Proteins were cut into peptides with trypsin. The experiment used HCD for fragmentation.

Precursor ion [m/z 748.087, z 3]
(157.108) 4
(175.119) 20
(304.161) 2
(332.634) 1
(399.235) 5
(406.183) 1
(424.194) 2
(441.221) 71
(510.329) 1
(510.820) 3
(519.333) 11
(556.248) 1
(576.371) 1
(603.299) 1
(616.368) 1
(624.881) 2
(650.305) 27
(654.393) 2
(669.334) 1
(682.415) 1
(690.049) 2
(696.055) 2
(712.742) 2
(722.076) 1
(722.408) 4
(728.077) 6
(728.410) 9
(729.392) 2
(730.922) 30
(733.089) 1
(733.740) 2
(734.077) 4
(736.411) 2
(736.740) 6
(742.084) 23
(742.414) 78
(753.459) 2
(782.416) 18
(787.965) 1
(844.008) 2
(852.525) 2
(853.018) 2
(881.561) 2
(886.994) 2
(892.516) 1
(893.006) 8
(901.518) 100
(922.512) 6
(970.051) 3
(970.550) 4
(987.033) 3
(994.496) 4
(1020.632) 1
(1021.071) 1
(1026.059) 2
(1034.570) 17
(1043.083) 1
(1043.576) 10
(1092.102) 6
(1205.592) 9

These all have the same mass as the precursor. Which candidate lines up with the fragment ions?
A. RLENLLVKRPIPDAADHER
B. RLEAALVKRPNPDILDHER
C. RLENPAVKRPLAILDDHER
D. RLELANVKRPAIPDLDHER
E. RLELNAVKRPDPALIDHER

The answer is B. Matched b and y ions per candidate: 12 for A, 24 for B, 12 for C, 15 for D and 15 for E.

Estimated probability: 99%
Peak labels: 157.108 = y1-H2O, 175.119 = y1, 304.161 = y2, 399.235 = b3, 424.194 = y3-NH3, 441.221 = y3, 510.329 = b9-H2O(2+), 510.820 = b9-NH3(2+), 519.333 = b9(2+), 556.248 = y4, 603.299 = y10(2+), 616.368 = b11-NH3(2+), 624.881 = b11(2+), 654.393 = b6, 669.334 = y5, 696.055 = y18(3+), 722.408 = b13-NH3(2+), 730.922 = b13(2+), 742.084 = precursor-H2O(3+), 742.414 = precursor-NH3(3+), 753.459 = b7, 782.416 = y6, 844.008 = b15(2+), 881.561 = b8, 886.994 = y15(2+), 892.516 = b16-H2O(2+), 893.006 = b16-NH3(2+), 901.518 = b16(2+), 922.512 = y16(2+), 970.051 = b17(2+), 970.550 = b17(2+)+i, 987.033 = y17(2+), 994.496 = y8, 1020.632 = b9-NH3, 1026.059 = b18-NH3(2+), 1034.570 = b18(2+), 1043.576 = y18(2+), 1205.592 = y10